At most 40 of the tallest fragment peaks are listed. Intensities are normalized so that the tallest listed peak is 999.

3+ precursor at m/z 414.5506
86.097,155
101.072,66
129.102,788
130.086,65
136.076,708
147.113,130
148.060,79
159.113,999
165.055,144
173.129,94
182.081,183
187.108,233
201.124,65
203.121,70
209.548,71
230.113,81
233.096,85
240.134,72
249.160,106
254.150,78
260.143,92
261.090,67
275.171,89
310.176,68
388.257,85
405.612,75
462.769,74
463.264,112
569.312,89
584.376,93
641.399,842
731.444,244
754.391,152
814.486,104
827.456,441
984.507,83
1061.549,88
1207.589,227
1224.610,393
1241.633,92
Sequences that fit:
1. KEMVGQKMKY	very high
Theoretical neutral mass: 1240.6308 Da | Share of listed intensity explained: 19% | Bond coverage: 5 of 9 | Source protein: Phospholipase A and acyltransferase 4 (PLAAT4, Q9UL19) | Protein positions: 97-106 | Protein's organism: Homo sapiens | Observed mass: 1240.630 Da | Order not shown by the fragments: K1-E2, M3-V4, G5-Q6, K7-M8
Fragment assignments:
136.076: imm Y
182.081: y1
754.391: y6
1241.633: precursor
569.312: y4
984.507: y8
240.134: b2-H2O
310.176: y2
101.072: imm Q

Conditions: Sample source (organism): Homo sapiens. Experimental condition: material: lung tumor tissue; clinical group: non-small cell lung carcinoma; extract: MHC class I immunoprecipitation (W6/32), eluted peptides. The peptides went into the measurement without being digested by a protease. Note that the instrument was orbitrap.